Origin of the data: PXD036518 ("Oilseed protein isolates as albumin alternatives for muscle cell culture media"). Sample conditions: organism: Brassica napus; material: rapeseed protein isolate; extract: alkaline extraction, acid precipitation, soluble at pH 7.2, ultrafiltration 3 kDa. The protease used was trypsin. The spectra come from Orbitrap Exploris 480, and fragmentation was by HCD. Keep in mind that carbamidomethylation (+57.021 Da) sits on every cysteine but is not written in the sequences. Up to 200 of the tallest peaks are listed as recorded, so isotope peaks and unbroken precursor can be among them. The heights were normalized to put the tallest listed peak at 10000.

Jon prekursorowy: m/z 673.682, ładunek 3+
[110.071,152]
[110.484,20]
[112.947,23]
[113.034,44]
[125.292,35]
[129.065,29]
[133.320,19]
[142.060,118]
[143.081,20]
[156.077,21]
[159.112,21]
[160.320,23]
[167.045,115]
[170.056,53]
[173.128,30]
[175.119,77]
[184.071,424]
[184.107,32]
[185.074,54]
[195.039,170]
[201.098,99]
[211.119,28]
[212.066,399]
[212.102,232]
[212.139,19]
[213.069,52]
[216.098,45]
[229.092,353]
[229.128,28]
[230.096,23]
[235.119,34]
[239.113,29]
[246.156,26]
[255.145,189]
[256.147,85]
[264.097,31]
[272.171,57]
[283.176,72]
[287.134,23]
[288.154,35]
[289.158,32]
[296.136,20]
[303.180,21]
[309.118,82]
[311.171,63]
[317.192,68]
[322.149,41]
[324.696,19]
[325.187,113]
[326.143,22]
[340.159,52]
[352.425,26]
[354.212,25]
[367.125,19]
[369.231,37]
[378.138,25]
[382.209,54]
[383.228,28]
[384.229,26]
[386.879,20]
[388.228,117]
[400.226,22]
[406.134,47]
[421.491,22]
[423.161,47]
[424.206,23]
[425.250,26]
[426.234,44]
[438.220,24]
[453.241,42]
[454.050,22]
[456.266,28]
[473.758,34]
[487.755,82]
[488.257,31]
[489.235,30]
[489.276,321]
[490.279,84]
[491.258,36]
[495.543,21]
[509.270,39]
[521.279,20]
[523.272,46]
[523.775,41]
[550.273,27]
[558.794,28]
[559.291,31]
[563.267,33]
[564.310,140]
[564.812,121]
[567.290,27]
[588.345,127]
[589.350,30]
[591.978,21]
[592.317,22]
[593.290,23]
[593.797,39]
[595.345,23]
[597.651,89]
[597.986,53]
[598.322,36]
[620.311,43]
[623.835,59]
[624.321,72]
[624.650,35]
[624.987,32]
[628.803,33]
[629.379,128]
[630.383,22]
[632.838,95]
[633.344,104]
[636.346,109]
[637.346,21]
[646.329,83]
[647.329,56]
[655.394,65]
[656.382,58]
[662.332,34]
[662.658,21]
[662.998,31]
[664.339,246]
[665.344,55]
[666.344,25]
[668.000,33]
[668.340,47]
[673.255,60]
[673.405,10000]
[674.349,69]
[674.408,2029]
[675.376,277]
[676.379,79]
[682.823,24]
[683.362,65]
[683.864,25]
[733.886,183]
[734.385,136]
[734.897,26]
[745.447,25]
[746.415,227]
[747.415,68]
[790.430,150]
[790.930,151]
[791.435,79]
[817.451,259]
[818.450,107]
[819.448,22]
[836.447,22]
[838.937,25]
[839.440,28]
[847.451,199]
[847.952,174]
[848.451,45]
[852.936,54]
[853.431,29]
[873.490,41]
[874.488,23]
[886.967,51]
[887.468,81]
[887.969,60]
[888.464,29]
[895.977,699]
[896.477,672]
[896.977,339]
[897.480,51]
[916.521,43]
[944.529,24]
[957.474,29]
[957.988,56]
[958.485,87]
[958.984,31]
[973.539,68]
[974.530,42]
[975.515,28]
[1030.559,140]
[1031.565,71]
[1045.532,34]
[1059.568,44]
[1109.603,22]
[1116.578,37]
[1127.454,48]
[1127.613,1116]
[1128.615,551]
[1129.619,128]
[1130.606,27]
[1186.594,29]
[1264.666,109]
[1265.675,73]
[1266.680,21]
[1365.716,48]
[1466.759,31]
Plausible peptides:
1. NNPNLTTHPGGVAASVTAAAR (99%)
Modifications: none; Elemental formula: C84H139N29O29; Intensity explained: 40%; Cleavages seen: 19 of 20; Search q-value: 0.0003
Ions assigned: immonium H 110.071, int. AA 143.081, y1 175.119, int. NP-28 184.107, a2 201.098, int. TH-28 211.119, b2-17 212.066, int. NP 212.102, b2-17 13C 213.069, b2 229.092, y2-17 229.128, b2 13C 230.096, int. HP 235.119, int. TH 239.113, y2 246.156, int. SVT 288.154, b3-17 309.118, int. PGGV 311.171, y3 317.192, int. TTH-18 322.149, int. PNL 325.187, b3 326.143, int. TTH 340.159, int. PGGVA 382.209, y4 388.228, y9-18(2+) 400.226, b4-17 423.161, int. PNLT 426.234, int. LTTH 453.241, y5 489.276, y5 13C 490.279, y13(2+) 564.310, y13(2+) 13C 564.812, y6 588.345, y6 13C 589.350, b12-17(2+) 593.290, y19(3+) 597.651, y19(3+) 13C 597.986, y19(3+) 13C2 598.322, y14-18(2+) 623.835, y14-17(2+) 624.321, b13-17(2+) 628.803, y14(2+) 632.838, y14(2+) 13C 633.344, int. PNLTTH 664.339, int. PNLTTH 13C 665.344, int. PNLTTH 13C2 666.344, prec-17(3+) 668.000, prec-17(3+) 13C 668.340, y7 675.376, y7 13C 676.379, y15(2+) 683.362, y15(2+) 13C 683.864, y16(2+) 733.886, y16(2+) 13C 734.385, y8 746.415, y8 13C 747.415, y17(2+) 790.430, y17(2+) 13C 790.930, y17(2+) 13C2 791.435, y9 817.451, y9 13C 818.450, y9 13C2 819.448, y18-17(2+) 838.937, y18-17(2+) 13C 839.440, y18(2+) 847.451, y18(2+) 13C 847.952, y18(2+) 13C2 848.451, y19-18(2+) 886.967, y19-17(2+) 887.468, y19-17(2+) 13C 887.969, y19-17(2+) 13C2 888.464, y19(2+) 895.977, y19(2+) 13C 896.477, y19(2+) 13C2 896.977, y19(2+) 13C3 897.480, y10 916.521, y11 973.539, y12 1030.559, y12 13C 1031.565, y13-18 1109.603, y13 1127.613, y13 13C 1128.615, y13 13C2 1129.619, y14 1264.666, y14 13C 1265.675, y14 13C2 1266.680, y15 1365.716, y16 1466.759